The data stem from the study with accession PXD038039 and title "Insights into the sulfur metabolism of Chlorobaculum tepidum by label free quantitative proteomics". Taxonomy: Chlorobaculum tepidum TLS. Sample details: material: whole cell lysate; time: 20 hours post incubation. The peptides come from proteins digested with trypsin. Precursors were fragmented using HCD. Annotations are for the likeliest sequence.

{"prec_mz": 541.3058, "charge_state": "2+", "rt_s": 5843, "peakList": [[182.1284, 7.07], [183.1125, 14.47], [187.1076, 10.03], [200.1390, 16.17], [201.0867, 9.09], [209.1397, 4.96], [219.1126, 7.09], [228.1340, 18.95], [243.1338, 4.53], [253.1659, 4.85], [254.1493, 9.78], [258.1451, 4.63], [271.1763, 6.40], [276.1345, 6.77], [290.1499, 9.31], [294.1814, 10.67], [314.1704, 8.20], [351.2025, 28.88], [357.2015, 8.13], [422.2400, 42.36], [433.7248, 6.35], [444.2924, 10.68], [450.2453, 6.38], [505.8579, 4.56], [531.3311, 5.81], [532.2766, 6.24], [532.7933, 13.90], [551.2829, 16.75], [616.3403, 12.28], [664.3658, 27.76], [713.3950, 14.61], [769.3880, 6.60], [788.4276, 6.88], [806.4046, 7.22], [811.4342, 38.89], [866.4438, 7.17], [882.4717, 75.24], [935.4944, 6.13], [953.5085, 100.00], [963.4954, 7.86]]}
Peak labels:
b_2-H2O	182.1284
b_2-NH3	183.1125
b_2	200.1390
internal-EA	201.0867
internal-AF	219.1126
internal-LE	243.1338
b_3-H2O	253.1659
b_3-NH3	254.1493
b_3	271.1763
internal-AGF	276.1345
internal-AAF	290.1499
y_2	294.1814
internal-LEA	314.1704
y_3	351.2025
b_7-H2O^2	357.2015
y_4	422.2400
b_5	531.3311
precursor-NH3^2	532.7933
y_5	551.2829
y_6	664.3658
b_7-H2O	713.3950
b_8	788.4276
y_7	811.4342
y_8	882.4717
b_9	935.4944
y_9	953.5085
Peptide call: KAAFLEAGFK
Estimated probability: 99%
Other possibilities: none found
Calculated mass: 1080.5968 Da
Precursor mass error: +0.2 ppm
Backbone bonds with an ion: 9 of 9
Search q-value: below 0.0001
From protein: Glutamate-1-semialdehyde 2,1-aminomutase (hemL, Q8KAQ7)
Position in protein: 331-340
Observed mass: 1080.597 Da
Residues the ladder does not order: none